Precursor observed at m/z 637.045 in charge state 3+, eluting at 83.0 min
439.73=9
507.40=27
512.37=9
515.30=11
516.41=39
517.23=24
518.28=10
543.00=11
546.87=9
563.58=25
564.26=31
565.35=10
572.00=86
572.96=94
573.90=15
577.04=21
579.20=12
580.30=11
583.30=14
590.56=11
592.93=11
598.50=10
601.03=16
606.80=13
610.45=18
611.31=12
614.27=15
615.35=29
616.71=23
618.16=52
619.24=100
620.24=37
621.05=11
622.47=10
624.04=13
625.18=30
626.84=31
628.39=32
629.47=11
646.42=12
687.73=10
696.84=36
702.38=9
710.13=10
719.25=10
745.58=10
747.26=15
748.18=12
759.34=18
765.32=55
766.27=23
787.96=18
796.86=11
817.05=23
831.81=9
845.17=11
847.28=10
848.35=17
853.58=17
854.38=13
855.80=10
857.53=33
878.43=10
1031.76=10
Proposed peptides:
#1 YITRPSLSLLFTSLLGK (99%)
Share of listed intensity explained: 27%
Backbone bonds with an ion: 7 of 16
Precursor neutral mass: 1908.113 Da
Interpreted peaks: 439.73 y8^2 | 516.41 b9^2 | 572.96 b10^2 | 614.27 b5-NH3 | 618.16 y6 | 646.42 b11^2 | 696.84 b12^2 | 765.32 y7 | 796.86 b14^2 | 817.05 y15^2 | 853.58 b15^2 | 878.43 y8

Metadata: Cleavage enzyme: trypsin. The method of fragmentation was CID. Expect fragment mass errors of up to 0.5 m/z.